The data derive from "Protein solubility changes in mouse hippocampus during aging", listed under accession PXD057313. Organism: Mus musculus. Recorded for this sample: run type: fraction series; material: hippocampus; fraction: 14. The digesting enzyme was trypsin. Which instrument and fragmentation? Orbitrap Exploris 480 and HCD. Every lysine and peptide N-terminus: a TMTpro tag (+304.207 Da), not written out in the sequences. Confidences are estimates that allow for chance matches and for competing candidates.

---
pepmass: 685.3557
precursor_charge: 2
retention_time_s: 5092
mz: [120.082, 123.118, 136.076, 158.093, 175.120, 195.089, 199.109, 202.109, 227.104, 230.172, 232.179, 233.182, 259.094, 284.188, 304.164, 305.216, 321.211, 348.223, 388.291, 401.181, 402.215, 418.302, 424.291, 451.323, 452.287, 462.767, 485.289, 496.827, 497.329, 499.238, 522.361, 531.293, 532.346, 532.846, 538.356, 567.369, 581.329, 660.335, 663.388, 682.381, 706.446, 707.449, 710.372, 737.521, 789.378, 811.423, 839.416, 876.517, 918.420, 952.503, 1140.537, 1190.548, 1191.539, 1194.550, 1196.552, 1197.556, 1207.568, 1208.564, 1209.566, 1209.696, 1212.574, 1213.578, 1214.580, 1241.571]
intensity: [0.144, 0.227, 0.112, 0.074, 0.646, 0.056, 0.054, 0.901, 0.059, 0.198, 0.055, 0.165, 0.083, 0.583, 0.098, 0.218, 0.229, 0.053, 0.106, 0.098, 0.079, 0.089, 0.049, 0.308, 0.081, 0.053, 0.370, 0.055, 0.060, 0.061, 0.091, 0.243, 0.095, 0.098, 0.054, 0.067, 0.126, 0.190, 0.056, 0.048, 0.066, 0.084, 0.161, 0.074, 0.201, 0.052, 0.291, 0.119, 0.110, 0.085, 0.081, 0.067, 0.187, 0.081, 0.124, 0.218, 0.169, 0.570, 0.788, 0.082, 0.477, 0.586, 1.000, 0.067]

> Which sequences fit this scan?
FEEELNER
Reliability: 0.99
Alternative assignments: n/a

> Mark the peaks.
mz,ion
175.120,y1
839.416,b4
531.293,y4
305.216,tag ion
789.378,y6
660.335,y5
710.372,b3
120.082,immonium F
581.329,b2
918.420,y7
304.164,y2
401.181,y3-NH3
952.503,b5
452.287,b1
158.093,y1-NH3
811.423,a4
424.291,a1
682.381,a3

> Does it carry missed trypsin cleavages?
None were missed.

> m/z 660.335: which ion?
m/z 660.335 is assigned as y5, that is, the last 5 residues (ELNER), charge 1+.

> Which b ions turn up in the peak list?
b1, b2, b3, b4 and b5.

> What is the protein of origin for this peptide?
Adenylate cyclase type 2 (Adcy2, Q80TL1), residues 548 to 555.